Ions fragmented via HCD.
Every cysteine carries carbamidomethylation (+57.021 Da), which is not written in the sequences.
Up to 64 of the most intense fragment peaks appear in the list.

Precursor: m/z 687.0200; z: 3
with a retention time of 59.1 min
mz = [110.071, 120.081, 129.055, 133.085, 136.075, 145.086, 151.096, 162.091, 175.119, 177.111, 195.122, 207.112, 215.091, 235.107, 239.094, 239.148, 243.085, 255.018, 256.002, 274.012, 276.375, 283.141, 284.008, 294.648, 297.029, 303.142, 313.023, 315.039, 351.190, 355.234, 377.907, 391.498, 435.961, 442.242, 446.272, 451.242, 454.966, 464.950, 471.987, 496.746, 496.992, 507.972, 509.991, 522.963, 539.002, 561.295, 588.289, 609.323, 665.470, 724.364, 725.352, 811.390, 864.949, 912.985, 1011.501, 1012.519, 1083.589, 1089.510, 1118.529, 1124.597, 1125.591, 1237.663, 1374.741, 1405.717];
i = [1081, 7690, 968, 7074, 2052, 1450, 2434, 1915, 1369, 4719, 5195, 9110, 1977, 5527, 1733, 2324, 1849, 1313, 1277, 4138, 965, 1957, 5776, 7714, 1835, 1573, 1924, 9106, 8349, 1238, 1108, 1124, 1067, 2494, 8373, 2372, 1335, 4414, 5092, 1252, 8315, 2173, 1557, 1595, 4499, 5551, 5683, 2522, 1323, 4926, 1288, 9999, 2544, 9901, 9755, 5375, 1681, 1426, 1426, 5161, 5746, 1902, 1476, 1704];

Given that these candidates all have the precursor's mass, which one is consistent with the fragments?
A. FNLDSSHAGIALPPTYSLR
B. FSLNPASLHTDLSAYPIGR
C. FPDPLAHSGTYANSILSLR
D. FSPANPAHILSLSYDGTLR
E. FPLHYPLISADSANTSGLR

D; FSPANPAHILSLSYDGTLR.

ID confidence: 0.99
Ions assigned: 175.119 -> y1+ +R, 446.272 -> y4+ +GTL, 561.295 -> y5+ +D, 724.364 -> y6+ +Y, 811.390 -> y7+ +S, 1011.501 -> y9+ +SL, 1124.597 -> y10+ +L, 1237.663 -> y11+ +I, 1374.741 -> y12+ +H, 912.985 -> y17++, 235.107 -> b2+ +FS, 207.112 -> a2+, 283.141 -> internal PAN, 588.289 -> internal PANPAH, 110.071 -> H immonium, 120.081 -> F immonium, 136.075 -> Y immonium, 1125.591 -> y10+ isotope